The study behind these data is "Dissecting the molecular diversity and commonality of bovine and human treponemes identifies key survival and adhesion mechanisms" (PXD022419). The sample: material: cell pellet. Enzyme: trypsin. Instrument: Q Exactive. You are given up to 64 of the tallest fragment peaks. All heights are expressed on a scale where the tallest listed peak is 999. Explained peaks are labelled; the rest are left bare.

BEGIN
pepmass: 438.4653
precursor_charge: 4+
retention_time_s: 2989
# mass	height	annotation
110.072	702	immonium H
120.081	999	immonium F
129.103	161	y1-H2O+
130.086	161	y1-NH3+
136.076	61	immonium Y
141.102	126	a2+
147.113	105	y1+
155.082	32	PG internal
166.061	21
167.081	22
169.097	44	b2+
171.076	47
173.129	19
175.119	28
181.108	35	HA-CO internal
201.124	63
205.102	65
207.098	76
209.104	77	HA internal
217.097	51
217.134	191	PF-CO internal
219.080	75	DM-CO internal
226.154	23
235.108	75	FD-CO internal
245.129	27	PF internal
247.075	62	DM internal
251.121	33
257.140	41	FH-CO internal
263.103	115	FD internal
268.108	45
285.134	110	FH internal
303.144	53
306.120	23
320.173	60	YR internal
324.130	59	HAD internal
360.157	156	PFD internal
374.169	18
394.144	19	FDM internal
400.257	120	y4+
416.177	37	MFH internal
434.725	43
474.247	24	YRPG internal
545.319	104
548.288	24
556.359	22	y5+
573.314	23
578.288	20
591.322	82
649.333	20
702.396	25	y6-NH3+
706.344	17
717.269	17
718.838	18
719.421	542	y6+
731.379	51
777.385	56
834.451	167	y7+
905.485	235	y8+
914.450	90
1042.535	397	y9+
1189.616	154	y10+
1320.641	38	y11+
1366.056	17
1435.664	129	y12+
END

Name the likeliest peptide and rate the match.
APFDMFHADYRPGVK
P(correct): 99%

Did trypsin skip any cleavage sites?
None present.

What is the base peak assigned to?
m/z 120.081 is assigned as immonium F, that is, the immonium ion of phenylalanine.